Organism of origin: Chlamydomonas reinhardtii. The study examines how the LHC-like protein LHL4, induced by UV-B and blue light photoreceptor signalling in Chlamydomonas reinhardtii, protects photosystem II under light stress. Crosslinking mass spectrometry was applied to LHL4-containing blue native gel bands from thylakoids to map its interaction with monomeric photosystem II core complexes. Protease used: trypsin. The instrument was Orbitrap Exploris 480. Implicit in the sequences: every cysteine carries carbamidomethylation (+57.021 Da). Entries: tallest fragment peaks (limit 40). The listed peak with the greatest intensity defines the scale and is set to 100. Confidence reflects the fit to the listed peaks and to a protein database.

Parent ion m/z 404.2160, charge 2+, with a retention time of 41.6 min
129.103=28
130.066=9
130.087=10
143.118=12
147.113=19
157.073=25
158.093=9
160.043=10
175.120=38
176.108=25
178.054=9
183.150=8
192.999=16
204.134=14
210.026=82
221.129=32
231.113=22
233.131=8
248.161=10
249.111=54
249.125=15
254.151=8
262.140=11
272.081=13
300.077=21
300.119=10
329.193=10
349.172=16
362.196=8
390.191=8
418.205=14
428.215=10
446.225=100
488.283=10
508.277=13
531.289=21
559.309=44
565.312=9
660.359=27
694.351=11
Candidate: FTLPSDK 0.99
Elemental formula: C37H58N8O12; Theoretical neutral mass: 806.4174 Da; Share of listed intensity explained: 42%; Bonds covered: 6 of 6; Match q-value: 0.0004; Species: Chlamydomonas reinhardtii; Order taken from the database: none
Assigned peaks:
129.103=28 [y1-H2O]
130.066=9 [n/a]
130.087=10 [y1-NH3]
143.118=12 [n/a]
147.113=19 [y1]
157.073=25 [n/a]
158.093=9 [n/a]
160.043=10 [n/a]
175.120=38 [n/a]
176.108=25 [n/a]
178.054=9 [n/a]
183.150=8 [n/a]
192.999=16 [n/a]
204.134=14 [n/a]
210.026=82 [n/a]
221.129=32 [a2]
231.113=22 [b2-H2O]
233.131=8 [n/a]
248.161=10 [n/a]
249.111=54 [n/a]
249.125=15 [b2]
254.151=8 [n/a]
262.140=11 [y2]
272.081=13 [n/a]
300.077=21 [n/a]
300.119=10 [internal PSD]
329.193=10 [n/a]
349.172=16 [y3]
362.196=8 [n/a]
390.191=8 [n/a]
418.205=14 [n/a]
428.215=10 [y4-H2O]
446.225=100 [y4]
488.283=10 [n/a]
508.277=13 [n/a]
531.289=21 [n/a]
559.309=44 [y5]
565.312=9 [n/a]
660.359=27 [y6]
694.351=11 [n/a]